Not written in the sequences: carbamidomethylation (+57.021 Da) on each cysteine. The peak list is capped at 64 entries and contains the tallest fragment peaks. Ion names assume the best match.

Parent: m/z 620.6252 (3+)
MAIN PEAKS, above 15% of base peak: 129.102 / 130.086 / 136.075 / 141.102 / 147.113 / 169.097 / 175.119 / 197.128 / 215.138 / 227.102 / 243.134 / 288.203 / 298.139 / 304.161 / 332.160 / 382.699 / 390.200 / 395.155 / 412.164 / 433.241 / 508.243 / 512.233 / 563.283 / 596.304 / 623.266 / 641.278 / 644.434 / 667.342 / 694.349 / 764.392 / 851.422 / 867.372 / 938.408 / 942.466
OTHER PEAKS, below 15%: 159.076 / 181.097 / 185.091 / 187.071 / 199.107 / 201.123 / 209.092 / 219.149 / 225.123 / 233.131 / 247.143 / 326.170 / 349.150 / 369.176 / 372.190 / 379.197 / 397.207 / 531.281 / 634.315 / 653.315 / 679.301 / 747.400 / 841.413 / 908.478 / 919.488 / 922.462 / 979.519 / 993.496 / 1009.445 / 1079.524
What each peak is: y1-H2O+ 129.10; y1-NH3+ 130.09; Y immonium 136.08; internal PA-CO 141.10; y1+ 147.11; internal AS 159.08; internal PA 169.10; internal SP 185.09; internal AD 187.07; a2+ 199.11; y2-NH3+ 201.12; b2-H2O+ 209.09; b2+ 227.10; b3+ 298.14; internal LDP 326.17; internal PAY 332.16; internal PEAA 369.18; y7++ 382.70; b4-H2O+ 395.16; internal PADL 397.21; y4+ 433.24; b5-H2O+ 508.24; internal PADLD 512.23; y5+ 596.30; b6-H2O+ 623.27; b6+ 641.28; y6+ 667.34; y7+ 764.39; y8+ 851.42; b8+ 867.37; y9+ 922.46; b9+ 938.41; y10+ 993.50; b10+ 1009.45
Candidate peptides:
1. EPADLDPEAASPAYSQAK [0.99]
Mods: none
Chemical formula: C80H122N20O31
Calculated monoisotopic mass: 1858.8585 Da
Error: -2.5 ppm
Intensity explained: 61%
Bond coverage: 11 of 17
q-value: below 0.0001
From protein: Isoform 6 of Unconventional myosin-XVIIIa (Myo18a, Q9JMH9-6)
Organism: Mus musculus
Observed mass: 1858.854 Da
Order taken from the database: E1-P2, D4-D6, P7-E8, S15-A17

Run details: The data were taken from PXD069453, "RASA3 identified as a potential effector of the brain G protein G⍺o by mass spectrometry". The sample was prepared from Mus musculus. Experimental condition: material: whole brain lysate immunoprecipitate; treatment: anti-Gαo IP, GTPγS; dose: 100 µM nucleotide; extract: gel plug in-gel tryptic digest. enzyme=trypsin. Fragmentation: HCD; instrument: Q Exactive Plus.